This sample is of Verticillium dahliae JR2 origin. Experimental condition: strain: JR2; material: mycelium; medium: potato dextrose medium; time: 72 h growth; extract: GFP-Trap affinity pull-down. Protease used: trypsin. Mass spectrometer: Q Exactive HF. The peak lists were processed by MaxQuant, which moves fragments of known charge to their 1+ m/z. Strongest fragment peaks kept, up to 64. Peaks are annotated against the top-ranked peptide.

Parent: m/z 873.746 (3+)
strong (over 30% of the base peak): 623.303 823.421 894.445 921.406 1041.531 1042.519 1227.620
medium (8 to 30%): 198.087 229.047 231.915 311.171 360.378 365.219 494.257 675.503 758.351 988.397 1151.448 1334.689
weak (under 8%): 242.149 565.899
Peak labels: 365.219 (y3 +FAK), 494.257 (y4 +E), 623.303 (y5 +E), 823.421 (y7 +TV), 894.445 (y8 +A), 1041.531 (y9 +F), 1227.620 (y11 +SV), 988.397 (b10), 1151.448 (b11 +Y), 242.149 (LQ internal)
Rank 1: DDPGPSYNAAYLQSVFATVEEFAK (confidence 0.90)
PTMs: none
Theoretical neutral mass: 2618.2177 Da
Share of listed intensity explained: 65%
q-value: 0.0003
Source protein: 1,3-beta-glucanosyltransferase (BJF96_g5848, A0A2J8CNV3)
Organism: Verticillium dahliae
Order not fixed by the main ion series: D1-A10, L12-Q13, S14-V15, T18-V19, F22-K24